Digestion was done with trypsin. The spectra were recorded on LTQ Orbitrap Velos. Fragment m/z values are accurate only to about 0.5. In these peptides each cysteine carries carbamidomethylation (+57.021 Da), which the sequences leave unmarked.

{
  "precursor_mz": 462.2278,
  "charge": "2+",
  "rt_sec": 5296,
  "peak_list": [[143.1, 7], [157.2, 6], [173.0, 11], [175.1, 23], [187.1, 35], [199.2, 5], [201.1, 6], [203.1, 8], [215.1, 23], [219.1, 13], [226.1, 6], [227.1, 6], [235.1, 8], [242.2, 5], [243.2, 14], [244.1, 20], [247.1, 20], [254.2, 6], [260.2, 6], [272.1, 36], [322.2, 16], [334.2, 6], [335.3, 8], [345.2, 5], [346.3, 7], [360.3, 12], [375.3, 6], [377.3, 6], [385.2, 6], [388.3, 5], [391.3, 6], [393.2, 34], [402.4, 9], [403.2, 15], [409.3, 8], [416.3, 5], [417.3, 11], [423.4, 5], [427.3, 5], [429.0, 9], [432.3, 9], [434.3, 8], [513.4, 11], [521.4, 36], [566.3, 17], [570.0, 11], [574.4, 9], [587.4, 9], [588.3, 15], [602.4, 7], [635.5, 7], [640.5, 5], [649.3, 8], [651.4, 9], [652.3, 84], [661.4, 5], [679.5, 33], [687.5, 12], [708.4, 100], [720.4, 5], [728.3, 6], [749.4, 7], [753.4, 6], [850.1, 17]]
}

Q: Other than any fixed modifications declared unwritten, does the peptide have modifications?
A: No, none.

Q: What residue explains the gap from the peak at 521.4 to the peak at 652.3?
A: gap=130.9; residue=methionine (M); residue mass=131.0

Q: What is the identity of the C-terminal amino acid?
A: Residue: arginine (R).

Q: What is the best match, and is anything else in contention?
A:
1) DGVMQAFR (0.99)

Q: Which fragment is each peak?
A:
- y1-H2O+, 157.2
- b2+, 173.0
- y1+, 175.1
- a3+, 244.1
- b3-H2O+, 254.2
- b3+, 272.1
- y2+, 322.2
- b4-H2O+, 385.2
- y3+, 393.2
- b4+, 403.2
- y4+, 521.4
- b6+, 602.4
- y5+, 652.3
- b7+, 749.4

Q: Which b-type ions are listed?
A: b2, b3, b4, b6 and b7.

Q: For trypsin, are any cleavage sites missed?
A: None were missed.

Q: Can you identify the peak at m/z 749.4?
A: m/z 749.4 is due to b7+, that is, the first 7 residues (DGVMQAF), charge 1+.

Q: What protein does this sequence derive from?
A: Flagellar attachment zone protein 1 conserved domain-containing protein (CGC20_5430, A0A504XWS4), residues 1965 to 1972; the same sequence is also encoded elsewhere (other genes: 4).